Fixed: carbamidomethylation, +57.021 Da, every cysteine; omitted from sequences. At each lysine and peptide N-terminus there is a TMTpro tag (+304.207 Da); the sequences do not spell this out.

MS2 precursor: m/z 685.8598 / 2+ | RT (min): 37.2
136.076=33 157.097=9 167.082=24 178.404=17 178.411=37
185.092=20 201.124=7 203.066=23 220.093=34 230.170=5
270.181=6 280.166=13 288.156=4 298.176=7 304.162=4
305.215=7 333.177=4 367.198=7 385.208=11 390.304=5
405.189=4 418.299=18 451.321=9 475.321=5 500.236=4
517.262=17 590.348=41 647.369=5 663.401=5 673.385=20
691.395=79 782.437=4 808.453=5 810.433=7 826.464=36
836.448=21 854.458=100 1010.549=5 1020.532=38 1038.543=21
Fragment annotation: y2 220.093, y3 333.177, y5 517.262, b1 418.299, b2 475.321, b3 590.348, b4 691.395, b5 854.458, b7 1038.543, y2-NH3 203.066, y5-NH3 500.236, b4-H2O 673.385, b5-H2O 836.448, b7-H2O 1020.532, a1 390.304, a4 663.401, a5 826.464, a7 1010.549, int PS-CO 157.097, int PS-H2O 167.082, int PS 185.092, int SI 201.124, int PSI-H2O 280.166, int SIS 288.156, int PSI 298.176, int PSIS 385.208, imm Y 136.076, whole tag 305.215
Best candidate: LGDTYPSISN (99%)
PTMs: only the fixed ones; Molecular formula: C54[13C]7H96N12[15N]2O21; Monoisotopic mass: 1369.7050 Da; Precursor mass error: +0.0 ppm; Explained intensity: 85%; Backbone bonds with an ion: 7 of 9; Protein match: Aminopeptidase B (RNPEP, Q9H4A4); Residues: 556-565; Protein's organism: Homo sapiens; Measured neutral mass: 1369.705 Da; Order not shown by the fragments: P6-S7, S9-N10

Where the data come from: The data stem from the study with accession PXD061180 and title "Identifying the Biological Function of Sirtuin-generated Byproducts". The sample originates from Homo sapiens. Recorded for this sample: strain: HCT116; material: cell lysate; extract: soluble fraction after 48-58 °C heat gradient; multiplexed treatments: water control, O-acetyl-ADP-ribose, ADP-ribose, nicotinamide, NAD, AMP (1 mM each). The protein sample was treated with trypsin for digestion. Instrument: Orbitrap Fusion Lumos, HCD.